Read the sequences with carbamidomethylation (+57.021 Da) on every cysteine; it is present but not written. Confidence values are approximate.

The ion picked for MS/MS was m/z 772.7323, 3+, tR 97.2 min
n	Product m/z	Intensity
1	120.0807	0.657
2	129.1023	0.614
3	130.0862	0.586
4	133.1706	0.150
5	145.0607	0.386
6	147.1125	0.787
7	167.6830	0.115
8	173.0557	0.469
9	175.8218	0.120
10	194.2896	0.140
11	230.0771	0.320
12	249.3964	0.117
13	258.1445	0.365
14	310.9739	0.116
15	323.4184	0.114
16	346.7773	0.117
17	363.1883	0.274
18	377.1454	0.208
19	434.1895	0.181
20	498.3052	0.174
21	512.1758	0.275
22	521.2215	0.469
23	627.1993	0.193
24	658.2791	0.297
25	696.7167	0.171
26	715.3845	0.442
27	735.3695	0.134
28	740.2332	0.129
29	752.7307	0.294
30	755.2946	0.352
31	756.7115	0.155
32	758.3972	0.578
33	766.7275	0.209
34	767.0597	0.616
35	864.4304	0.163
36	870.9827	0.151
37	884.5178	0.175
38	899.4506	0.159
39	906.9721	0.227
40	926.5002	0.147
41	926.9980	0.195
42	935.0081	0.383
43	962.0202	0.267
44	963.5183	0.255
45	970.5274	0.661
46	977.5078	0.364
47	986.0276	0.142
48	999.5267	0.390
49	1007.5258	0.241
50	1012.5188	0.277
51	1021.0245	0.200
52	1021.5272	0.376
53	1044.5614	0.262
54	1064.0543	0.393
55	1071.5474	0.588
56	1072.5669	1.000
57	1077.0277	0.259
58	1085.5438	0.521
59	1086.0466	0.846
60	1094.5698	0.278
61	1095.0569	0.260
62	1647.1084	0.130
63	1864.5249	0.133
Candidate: (+43.01)-EGFAQFNWRPRPPTLLSEK, probable
Theoretical neutral mass: 2315.1811 Da | Precursor mass error: -2.6 ppm | Intensity explained: 61% | Order taken from the database: F6-T14
Labelled peaks:
1072.5669	y18++
1086.0466	b18++ M+1
147.1125	y1
970.5274	y16++
120.0807	immonium F
767.0597	parent-NH3+++
129.1023	y1-H2O
130.0862	y1-NH3
1085.5438	b18++
173.0557	b1
715.3845	y18+++
1064.0543	y18-NH3++
145.0607	a1
935.0081	y15++
1021.5272	b17++ M+1
258.1445	y2-H2O
977.5078	b16++
230.0771	b2
1012.5188	b17-NH3++
363.1883	y3
962.0202	y16-NH3++
1077.0277	b18-NH3++
766.7275	parent-H2O+++
377.1454	b3
1021.0245	b17++
926.9980	y15-NH3++ M+1
864.4304	b14++
870.9827	y14++
926.5002	y15-NH3++

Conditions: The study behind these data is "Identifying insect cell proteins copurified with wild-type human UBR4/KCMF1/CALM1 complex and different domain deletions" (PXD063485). Organism of origin: Trichoplusia ni. Proteolysis: trypsin. Tandem mass spectra were obtained on Orbitrap Exploris 480 by means of HCD fragmentation.